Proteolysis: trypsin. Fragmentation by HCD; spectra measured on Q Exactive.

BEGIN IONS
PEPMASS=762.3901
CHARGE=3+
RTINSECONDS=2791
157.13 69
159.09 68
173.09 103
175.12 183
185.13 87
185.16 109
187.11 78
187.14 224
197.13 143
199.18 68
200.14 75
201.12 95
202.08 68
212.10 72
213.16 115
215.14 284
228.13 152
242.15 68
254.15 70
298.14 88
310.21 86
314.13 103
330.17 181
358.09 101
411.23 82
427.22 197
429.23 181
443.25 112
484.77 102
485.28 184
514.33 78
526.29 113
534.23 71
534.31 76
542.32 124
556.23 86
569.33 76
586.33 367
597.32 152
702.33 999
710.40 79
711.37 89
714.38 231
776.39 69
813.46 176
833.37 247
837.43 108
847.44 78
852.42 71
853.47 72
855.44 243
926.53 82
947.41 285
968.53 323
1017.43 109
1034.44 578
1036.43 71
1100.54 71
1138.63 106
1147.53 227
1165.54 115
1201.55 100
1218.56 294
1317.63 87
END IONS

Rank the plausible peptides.
ITLDVPSELVALSNMPAEEEK
Reliability: confident, 99%
Other candidates: none in contention

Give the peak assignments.
157.13 [AL-CO internal] | 185.13 [AL internal] | 185.16 [LV-CO internal] | 187.14 [a2] | 197.13 [b2-H2O] | 201.12 [LS internal] | 202.08 [SN internal] | 213.16 [LV internal] | 215.14 [b2] | 298.14 [PAE internal] | 310.21 [b3-H2O] | 314.13 [PSE internal] | 330.17 [TLD internal] | 429.23 [TLDV internal] | 443.25 [b4] | 514.33 [a5] | 526.29 [PSELV internal] | 534.23 [y4] | 542.32 [b5] | 597.32 [PSELVA internal] | 702.33 [y6] | 833.37 [y7] | 837.43 [b8-H2O] | 855.44 [b8] | 947.41 [y8] | 968.53 [b9] | 1017.43 [y9-NH3] | 1034.44 [y9] | 1138.63 [b11] | 1147.53 [y10] | 1201.55 [y11-NH3] | 1218.56 [y11] | 1317.63 [y12]

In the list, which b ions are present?
b2, b4, b5, b8, b9 and b11.